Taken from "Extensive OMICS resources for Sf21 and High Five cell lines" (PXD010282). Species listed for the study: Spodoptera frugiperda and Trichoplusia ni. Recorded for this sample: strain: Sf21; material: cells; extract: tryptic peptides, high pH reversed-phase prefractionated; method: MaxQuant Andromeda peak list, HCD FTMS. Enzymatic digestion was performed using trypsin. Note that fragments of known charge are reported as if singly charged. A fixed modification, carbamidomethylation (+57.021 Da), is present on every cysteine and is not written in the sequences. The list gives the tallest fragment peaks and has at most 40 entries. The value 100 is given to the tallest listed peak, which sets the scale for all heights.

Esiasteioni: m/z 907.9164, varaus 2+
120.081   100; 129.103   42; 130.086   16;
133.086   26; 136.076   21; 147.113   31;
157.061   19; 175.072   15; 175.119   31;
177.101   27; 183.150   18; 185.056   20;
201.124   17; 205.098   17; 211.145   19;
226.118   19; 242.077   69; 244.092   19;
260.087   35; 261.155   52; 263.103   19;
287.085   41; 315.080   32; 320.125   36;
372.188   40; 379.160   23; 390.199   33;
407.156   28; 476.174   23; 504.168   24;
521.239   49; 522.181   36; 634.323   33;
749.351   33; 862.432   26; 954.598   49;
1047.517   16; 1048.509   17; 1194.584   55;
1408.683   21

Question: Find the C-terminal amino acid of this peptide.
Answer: Lysine (K).

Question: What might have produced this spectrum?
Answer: N[Deamidated]SGFDVFNALDLMENK
P(correct): 98%

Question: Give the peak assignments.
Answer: 120.081 [immonium F] | 242.077 [b3-H2O] | 1194.584 [y10] | 261.155 [y2] | 521.239 [y4] | 129.103 [y1-H2O] | 372.188 [y3-H2O] | 522.181 [b5] | 320.125 [int(GFD)] | 260.087 [b3] | 749.351 [y6] | 390.199 [y3] | 634.323 [y5] | 147.113 [y1] | 407.156 [b4] | 177.101 [int(GF-CO)] | 862.432 [y7] | 504.168 [b5-H2O] | 379.160 [a4] | 1408.683 [y12] | 185.056 [b2-H2O] | 244.092 [int(EN)] | 263.103 [int(FD)] | 205.098 [int(GF)] | 130.086 [y1-NH3] | 1047.517 [y9] | 175.072 [a2]

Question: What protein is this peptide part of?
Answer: Glycylpeptide N-tetradecanoyltransferase (LOC118279516, A0A2H1WVX7, Spodoptera frugiperda), residues 419 to 434.

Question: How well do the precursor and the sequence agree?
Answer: The calculated m/z equals 907.9169; accordingly, the error equals -0.6 ppm.

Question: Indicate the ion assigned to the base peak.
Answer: The peak at m/z 120.081 is the ion immonium F, which here means the immonium ion of phenylalanine.